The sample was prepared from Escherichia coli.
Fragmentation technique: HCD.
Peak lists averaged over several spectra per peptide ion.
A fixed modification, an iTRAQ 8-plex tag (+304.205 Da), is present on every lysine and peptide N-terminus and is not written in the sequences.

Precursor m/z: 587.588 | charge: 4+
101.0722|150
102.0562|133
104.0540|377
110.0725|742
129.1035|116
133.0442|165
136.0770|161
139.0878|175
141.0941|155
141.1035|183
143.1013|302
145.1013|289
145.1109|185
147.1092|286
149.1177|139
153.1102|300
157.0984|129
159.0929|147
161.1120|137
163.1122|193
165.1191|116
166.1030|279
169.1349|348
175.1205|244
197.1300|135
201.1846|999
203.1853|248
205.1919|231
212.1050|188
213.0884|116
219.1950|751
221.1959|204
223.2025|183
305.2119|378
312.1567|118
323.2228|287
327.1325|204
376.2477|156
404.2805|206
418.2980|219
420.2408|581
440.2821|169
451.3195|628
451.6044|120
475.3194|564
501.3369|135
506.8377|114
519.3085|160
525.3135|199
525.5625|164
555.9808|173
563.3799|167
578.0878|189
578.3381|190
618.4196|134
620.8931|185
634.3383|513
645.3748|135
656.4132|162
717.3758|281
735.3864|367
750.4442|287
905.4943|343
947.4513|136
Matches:
1) DVDTLGMADIEKK (prob. 0.99)
Share of listed intensity explained: 29%
Cleavages seen: 11 of 12
Protein's organism: Escherichia coli
Order not fixed by the main ion series: E11-K12
What each peak is: 451.3195 (y1), 420.2408 (b1), 634.3383 (b3), 305.2119 (tag ion), 104.0540 (immonium M), 735.3864 (b4), 905.4943 (b6), 750.4442 (y8++), 717.3758 (b4-H2O), 620.8931 (y5++), 563.3799 (y4++), 656.4132 (y6++), 519.3085 (b2), 102.0562 (immonium E), 506.8377 (y3++)